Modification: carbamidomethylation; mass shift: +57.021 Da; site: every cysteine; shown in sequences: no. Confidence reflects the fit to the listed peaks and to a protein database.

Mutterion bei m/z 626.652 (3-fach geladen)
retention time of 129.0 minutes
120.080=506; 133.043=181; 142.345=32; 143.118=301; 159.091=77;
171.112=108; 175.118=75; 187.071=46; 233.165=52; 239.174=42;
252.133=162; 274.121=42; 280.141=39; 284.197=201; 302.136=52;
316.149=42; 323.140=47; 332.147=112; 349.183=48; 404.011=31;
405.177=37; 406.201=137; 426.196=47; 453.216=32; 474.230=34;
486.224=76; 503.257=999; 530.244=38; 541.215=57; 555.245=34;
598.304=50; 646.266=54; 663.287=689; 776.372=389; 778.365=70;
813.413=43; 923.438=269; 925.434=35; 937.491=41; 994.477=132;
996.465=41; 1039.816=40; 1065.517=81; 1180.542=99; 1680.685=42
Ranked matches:
1) GIILDSVDAAFICPGSSR (0.99)
Modified residues: only the fixed ones
Chemical formula: C81H132N22O27S
Calculated monoisotopic mass: 1876.9353 Da
Explained intensity: 85%
Bonds covered: 12 of 17
Protein match: Hemopexin (HPX, P02790)
Organism: Homo sapiens
Neutral mass: 1876.934 Da
Cleavage: one end was not made by the enzyme
Order not fixed by the main ion series: G1-I2, L4-V7
Fragment matches:
120.080 → imm F
133.043 → imm C(cam)
143.118 → a2
171.112 → b2
175.118 → y1
187.071 → internal DA
252.133 → y5^2
274.121 → internal IC
284.197 → b3
302.136 → internal DSV
316.149 → internal LDS
323.140 → y6-H2O^2
332.147 → y6^2
349.183 → y3
405.177 → internal DAAF
406.201 → y4
453.216 → y8-H2O^2
503.257 → y5
646.266 → y6-NH3
663.287 → y6
776.372 → y7
923.438 → y8
937.491 → b10-H2O
994.477 → y9
1065.517 → y10
1180.542 → y11

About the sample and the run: The specimen is from Homo sapiens. Recorded for this sample: material: L-PRF conditioned medium; extract: conditioned medium, 3 kDa ultrafiltration. Cleaved with trypsin. Spectra were acquired by HCD fragmentation; the instrument was LTQ Orbitrap Elite.